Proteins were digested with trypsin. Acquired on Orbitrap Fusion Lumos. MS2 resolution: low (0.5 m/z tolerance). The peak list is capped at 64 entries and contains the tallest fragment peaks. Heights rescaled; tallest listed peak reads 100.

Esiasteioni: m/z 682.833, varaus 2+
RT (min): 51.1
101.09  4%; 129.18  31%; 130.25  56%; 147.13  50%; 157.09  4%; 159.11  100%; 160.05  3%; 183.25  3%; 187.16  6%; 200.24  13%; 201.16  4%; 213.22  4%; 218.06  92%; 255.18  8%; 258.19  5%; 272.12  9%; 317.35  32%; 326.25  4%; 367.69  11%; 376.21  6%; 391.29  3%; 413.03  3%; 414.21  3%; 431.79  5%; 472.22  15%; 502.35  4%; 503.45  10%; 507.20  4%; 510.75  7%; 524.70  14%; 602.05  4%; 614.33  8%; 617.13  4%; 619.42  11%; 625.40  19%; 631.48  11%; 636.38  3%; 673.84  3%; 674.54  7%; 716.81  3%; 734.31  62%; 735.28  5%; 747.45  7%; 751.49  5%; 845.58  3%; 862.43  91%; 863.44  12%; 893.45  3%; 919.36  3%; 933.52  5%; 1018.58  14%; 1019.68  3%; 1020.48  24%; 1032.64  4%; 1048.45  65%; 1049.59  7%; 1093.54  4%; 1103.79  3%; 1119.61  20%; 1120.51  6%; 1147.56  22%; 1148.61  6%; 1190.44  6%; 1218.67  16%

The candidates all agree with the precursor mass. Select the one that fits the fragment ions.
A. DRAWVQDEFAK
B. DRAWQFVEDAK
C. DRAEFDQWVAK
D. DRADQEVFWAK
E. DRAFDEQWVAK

DRAEFDQWVAK, choice C. Ion matches (b and y): 7 for A, 8 for B, 19 for C, 7 for D and 16 for E.

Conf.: 0.99
Ions assigned:
  147.13 y1
  218.06 y2
  317.35 y3
  503.45 y4
  631.48 y5
  893.45 y7
  1093.54 y9
  625.40 y10(2+)
  272.12 b2
  472.22 b4
  619.42 b5
  734.31 b6
  367.69 b6(2+)
  862.43 b7
  1048.45 b8
  524.70 b8(2+)
  1147.56 b9
  1218.67 b10
  129.18 y1-H2O
  200.24 y2-H2O
  614.33 y5-NH3
  255.18 b2-NH3
  326.25 b3-NH3
  1020.48 a8
  1119.61 a9
  673.84 prec-H2O(2+)
  159.11 imm W
  735.28 b6 M+1
  863.44 b7 M+1
  1049.59 b8 M+1
  1148.61 b9 M+1